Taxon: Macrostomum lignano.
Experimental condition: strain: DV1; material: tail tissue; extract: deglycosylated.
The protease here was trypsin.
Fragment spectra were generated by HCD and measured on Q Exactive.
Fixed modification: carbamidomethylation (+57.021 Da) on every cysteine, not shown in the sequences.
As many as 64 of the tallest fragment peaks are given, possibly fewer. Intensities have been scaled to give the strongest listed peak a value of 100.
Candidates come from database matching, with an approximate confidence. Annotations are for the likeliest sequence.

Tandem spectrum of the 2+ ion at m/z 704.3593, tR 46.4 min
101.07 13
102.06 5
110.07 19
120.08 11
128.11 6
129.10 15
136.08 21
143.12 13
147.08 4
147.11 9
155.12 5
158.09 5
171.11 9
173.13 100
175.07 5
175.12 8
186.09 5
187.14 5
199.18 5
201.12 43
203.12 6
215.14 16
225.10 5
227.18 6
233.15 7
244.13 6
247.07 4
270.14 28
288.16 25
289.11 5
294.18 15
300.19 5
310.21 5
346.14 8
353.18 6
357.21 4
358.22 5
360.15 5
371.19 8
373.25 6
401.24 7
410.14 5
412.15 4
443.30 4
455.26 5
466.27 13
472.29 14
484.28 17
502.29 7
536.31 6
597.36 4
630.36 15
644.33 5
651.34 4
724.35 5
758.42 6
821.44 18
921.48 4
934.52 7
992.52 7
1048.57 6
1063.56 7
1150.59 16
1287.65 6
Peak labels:
147.11  y(1) +K
294.18  y(2) +F
536.31  y(4) +LE
651.34  y(5) +D
821.44  y(7) +GL
934.52  y(8) +L
1048.57  y(9) +N
175.07  b(2) +SS
289.11  b(3) +N
360.15  b(4) +A
129.10  y(1)-H2O
147.08  a(2)
102.06  imm E
120.08  imm F
Likeliest peptide: SSNANLGLDLEFK
How sure: 0.90
Alternative assignments: none found
Mods: none; Molecular formula: C61H98N16O22; Monoisotopic mass: 1406.7042 Da; Error: -0.1 ppm; Explained intensity: 17%; Bond coverage: 9 of 12; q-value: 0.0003; From protein: Uncharacterized protein (BOX15_Mlig009193g1, A0A267G065); Location: 119-131; Organism: Macrostomum lignano; Neutral mass: 1406.704 Da